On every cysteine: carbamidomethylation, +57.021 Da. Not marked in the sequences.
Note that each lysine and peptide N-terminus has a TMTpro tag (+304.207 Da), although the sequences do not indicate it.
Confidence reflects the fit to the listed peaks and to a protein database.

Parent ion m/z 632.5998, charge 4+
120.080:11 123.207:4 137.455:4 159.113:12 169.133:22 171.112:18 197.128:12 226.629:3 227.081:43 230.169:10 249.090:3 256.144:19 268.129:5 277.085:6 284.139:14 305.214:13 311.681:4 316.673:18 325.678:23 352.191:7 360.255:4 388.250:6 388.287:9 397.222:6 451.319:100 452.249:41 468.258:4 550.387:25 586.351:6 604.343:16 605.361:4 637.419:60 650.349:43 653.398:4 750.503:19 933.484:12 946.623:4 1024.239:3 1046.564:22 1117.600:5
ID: M(ox)PTPWLAEM(ox)TSPVISVK
Estimated confidence: high, 99%
Modifications: oxidation on M1 and oxidation on M9; Protein match: Coxsackievirus and adenovirus receptor homolog (Cxadr, Q9R066); Residues: 184-200; Taxon: Rattus norvegicus; Neutral mass: 2526.370 Da; Order not shown by the fragments: P2-T3, P4-W5, E8-S11, P12-V13
Fragment assignments:
ion	m/z
y1	451.319
y2	550.387
y3	637.419
y4	750.503
y6	946.623
b1	452.249
b3	650.349
b5	933.484
b6	1046.564
b7	1117.600
b3-CH4SO	586.351
int. PV-CO	169.133
int. PV	197.128
int. M(ox)T	249.090
int. PW-CO	256.144
int. EM(ox)	277.085
int. PW	284.139
int. PWL	397.222
int. PWLA	468.258
cleaved tag	305.214

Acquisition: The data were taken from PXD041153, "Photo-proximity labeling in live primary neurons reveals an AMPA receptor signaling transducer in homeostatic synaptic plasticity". The sample material stems from Rattus norvegicus. Experimental condition: material: primary neurons. Proteins were proteolysed with trypsin. Measured on Orbitrap Exploris 480. Fragment m/z values are singly charged equivalents where a charge could be assigned, and as recorded otherwise.